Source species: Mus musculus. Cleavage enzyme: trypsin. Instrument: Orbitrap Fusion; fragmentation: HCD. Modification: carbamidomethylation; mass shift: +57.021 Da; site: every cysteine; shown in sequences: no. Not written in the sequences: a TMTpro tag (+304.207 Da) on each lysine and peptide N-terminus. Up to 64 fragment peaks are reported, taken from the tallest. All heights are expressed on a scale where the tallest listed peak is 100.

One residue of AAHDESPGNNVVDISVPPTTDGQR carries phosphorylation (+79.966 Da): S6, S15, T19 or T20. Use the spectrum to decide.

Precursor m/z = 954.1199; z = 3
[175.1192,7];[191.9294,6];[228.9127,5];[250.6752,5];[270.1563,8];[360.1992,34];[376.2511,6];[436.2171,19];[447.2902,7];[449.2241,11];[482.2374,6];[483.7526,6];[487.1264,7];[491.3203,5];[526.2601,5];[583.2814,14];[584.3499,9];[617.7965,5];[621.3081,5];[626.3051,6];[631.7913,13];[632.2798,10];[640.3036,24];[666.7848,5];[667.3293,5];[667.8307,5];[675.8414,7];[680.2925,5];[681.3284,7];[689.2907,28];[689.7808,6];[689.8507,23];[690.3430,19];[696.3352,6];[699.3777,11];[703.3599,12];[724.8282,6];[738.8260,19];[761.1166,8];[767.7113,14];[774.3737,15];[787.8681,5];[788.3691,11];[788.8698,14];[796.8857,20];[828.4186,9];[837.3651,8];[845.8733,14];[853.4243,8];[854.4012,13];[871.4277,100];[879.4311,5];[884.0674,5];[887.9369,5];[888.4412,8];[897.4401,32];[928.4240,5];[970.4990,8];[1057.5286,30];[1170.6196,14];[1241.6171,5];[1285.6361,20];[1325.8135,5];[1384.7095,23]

The residue carrying it is S6: AAHDES(+79.97)PGNNVVDISVPPTTDGQR. Take b10^2+ at 689.2907, y10 at 1057.5286 and y13 at 1384.7095: this evidence fits S6 and not S15. There is a fit between b10^2+ at 689.2907, y8 at 871.4277 and y10 at 1057.5286 and S6, and none between b10^2+ at 689.2907, y8 at 871.4277 and y10 at 1057.5286 and T19. There is a fit between b10^2+ at 689.2907, y8 at 871.4277 and y10 at 1057.5286 and S6, and none between b10^2+ at 689.2907, y8 at 871.4277 and y10 at 1057.5286 and T20.

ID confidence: 0.99
Peaks accounted for:
175.1192 → y1
360.1992 → y3
774.3737 → y7
871.4277 → y8
436.2171 → y8^2+
970.4990 → y9
1057.5286 → y10
1170.6196 → y11
1285.6361 → y12
1384.7095 → y13
376.2511 → b1
447.2902 → b2
584.3499 → b3
699.3777 → b4
828.4186 → b5
689.2907 → b10^2+
738.8260 → b11^2+
788.3691 → b12^2+
845.8733 → b13^2+
853.4243 → y8-H2O
854.4012 → y8-NH3
897.4401 → b6-H3PO4
449.2241 → b6-H3PO4^2+
526.2601 → b8-H3PO4^2+
583.2814 → b9-H3PO4^2+
640.3036 → b10-H3PO4^2+
680.2925 → b10-H2O^2+
796.8857 → b13-H3PO4^2+
837.3651 → b13-NH3^2+
482.2374 → int PGNNV
788.8698 → b12^2+ isotope